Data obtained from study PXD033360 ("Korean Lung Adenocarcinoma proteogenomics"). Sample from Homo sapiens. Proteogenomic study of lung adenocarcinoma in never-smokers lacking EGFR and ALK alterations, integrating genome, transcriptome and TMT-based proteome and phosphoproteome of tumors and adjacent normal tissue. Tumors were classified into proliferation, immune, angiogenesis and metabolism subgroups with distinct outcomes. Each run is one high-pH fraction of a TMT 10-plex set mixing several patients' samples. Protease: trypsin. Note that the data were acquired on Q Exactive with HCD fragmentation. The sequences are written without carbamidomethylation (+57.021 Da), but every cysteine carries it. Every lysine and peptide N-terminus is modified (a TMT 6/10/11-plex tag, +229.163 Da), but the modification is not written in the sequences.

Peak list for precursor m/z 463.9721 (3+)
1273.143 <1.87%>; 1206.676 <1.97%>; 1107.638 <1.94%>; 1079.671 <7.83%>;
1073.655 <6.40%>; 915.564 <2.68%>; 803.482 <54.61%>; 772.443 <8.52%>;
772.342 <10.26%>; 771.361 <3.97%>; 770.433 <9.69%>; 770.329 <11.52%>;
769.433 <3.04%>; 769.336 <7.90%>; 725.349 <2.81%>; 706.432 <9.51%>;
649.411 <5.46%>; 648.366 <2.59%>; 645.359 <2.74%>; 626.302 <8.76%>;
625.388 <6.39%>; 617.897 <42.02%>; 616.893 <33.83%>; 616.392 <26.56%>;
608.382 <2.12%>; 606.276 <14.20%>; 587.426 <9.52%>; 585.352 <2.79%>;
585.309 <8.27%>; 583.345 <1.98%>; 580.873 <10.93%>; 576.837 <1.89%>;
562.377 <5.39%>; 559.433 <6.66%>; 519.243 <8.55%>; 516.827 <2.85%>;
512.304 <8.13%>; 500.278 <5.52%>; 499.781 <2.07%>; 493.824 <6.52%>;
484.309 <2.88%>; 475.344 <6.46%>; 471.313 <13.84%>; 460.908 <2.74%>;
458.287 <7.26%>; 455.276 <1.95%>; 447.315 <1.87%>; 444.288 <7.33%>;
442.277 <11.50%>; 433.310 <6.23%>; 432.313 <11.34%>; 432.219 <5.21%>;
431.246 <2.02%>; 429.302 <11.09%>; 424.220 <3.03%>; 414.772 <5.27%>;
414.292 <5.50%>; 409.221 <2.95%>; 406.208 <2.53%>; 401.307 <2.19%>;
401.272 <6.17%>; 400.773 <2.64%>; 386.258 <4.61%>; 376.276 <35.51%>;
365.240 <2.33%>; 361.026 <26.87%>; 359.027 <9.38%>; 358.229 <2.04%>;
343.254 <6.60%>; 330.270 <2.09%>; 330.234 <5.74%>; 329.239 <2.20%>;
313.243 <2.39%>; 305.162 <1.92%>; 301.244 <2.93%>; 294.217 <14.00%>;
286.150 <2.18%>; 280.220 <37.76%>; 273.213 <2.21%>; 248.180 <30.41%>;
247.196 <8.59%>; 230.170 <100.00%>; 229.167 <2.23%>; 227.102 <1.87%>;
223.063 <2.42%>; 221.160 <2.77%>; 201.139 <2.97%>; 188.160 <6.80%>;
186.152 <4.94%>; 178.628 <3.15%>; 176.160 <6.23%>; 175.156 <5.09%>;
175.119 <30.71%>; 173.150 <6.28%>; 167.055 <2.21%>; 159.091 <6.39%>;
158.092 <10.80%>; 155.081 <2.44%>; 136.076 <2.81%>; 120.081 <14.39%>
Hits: {"KPGSSVK": "near certain, 99%"}
Modifications: only the fixed ones; Calculated mass: 1388.8960 Da; Mass error: -1.1 ppm; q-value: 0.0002; Measured neutral mass: 1388.894 Da
Annotation:
- tag ion, 230.17
- y6+, 803.48
- y1+, 376.28
- b1++, 294.22
- b1+, 587.43
- y5+, 706.43
- b5++, 458.29
- a1+, 559.43
- y2+, 475.34
- y4+, 649.41
- y3+, 562.38
- b4++, 414.77
- b5+, 915.56